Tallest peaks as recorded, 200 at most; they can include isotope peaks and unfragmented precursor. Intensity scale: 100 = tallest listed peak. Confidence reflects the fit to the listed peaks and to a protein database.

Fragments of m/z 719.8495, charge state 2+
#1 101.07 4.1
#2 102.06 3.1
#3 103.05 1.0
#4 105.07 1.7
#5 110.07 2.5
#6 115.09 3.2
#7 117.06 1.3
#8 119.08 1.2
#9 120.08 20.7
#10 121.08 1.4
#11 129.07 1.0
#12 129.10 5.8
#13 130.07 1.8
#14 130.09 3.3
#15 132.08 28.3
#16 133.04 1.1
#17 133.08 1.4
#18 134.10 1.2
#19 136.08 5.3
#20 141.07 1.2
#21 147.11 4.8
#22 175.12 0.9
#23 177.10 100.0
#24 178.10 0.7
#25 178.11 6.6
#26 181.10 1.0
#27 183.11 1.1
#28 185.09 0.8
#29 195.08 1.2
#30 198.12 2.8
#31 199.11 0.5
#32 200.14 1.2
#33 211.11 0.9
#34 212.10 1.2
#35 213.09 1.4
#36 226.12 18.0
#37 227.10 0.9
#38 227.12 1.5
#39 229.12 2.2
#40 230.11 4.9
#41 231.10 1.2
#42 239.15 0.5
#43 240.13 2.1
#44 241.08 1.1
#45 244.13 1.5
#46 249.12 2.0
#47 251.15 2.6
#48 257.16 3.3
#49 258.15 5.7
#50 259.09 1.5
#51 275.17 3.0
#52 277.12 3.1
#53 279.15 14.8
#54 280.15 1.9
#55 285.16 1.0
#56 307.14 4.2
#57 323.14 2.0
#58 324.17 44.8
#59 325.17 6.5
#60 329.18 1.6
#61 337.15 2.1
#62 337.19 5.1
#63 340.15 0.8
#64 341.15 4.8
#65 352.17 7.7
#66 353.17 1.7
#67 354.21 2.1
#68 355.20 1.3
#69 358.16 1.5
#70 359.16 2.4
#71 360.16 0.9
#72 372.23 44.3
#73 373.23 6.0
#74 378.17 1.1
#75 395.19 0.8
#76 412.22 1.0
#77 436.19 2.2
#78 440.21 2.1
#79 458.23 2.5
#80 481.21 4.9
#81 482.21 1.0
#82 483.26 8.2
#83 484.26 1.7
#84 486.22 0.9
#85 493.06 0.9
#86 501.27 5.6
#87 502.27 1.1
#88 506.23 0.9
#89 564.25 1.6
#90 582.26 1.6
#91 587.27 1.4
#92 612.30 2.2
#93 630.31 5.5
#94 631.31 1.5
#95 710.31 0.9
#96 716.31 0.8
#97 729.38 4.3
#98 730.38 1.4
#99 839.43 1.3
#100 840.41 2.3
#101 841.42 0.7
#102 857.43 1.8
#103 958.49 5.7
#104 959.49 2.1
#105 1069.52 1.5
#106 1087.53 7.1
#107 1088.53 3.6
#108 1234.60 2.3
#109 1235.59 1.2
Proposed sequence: [+57.0215]-FFETQVEEPQK (confidence 0.90)
Molecular formula: C65H95N15O22; Monoisotopic mass: 1437.6776 Da; Precursor mass error: +4.7 ppm; Bond coverage: 10 of 10; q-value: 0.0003; Protein match: Fetuin B (FETUB, F6RRV1); Protein positions: 262-272; Organism: Equus caballus; Precursor neutral mass: 1437.684 Da
What each peak is:
imm Q	101.07
imm E	102.06
imm F	120.08
imm F isotope	121.08
y1-H2O	129.10
y1-NH3	130.09
y1	147.11
a1	177.10
a1 isotope	178.11
internal PQ-CO	198.12
internal EP-CO	199.11
internal VE-H2O	211.11
internal TQ-H2O	212.10
internal ET-H2O	213.09
internal PQ	226.12
internal EP	227.10
internal PQ isotope	227.12
internal VE	229.12
internal TQ	230.11
internal ET	231.10
internal EE-H2O	241.08
internal FE-CO	249.12
y2-H2O	257.16
y2-NH3	258.15
internal EE	259.09
y2	275.17
internal FE	277.12
y5-NH3^2	307.14
a2	324.17
a2 isotope	325.17
internal TQV	329.18
internal VEE-H2O	340.15
internal ETQ-H2O	341.15
b2	352.17
b2 isotope	353.17
y3-H2O	354.21
y3-NH3	355.20
internal VEE	358.16
internal ETQ	359.16
internal FET-H2O	360.16
y3	372.23
y3 isotope	373.23
internal FET	378.17
internal ETQV	458.23
b3	481.21
b3 isotope	482.21
y4-H2O	483.26
y4-H2O isotope	484.26
internal QVEE	486.22
y4	501.27
y4 isotope	502.27
internal FETQ	506.23
b4-H2O	564.25
b4	582.26
y5-H2O	612.30
y5	630.31
y5 isotope	631.31
b5	710.31
y6	729.38
y6 isotope	730.38
y7-H2O	839.43
y7-NH3	840.41
y7-NH3 isotope	841.42
y7	857.43
y8	958.49
y8 isotope	959.49
y9-H2O	1069.52
y9	1087.53
y9 isotope	1088.53
y10	1234.60

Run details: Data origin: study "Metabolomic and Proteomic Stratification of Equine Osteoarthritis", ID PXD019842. Species sampled: Equus caballus. Conditions of this sample: material: synovial fluid; extract: native (no depletion). The protease here was trypsin. Instrument: Q Exactive.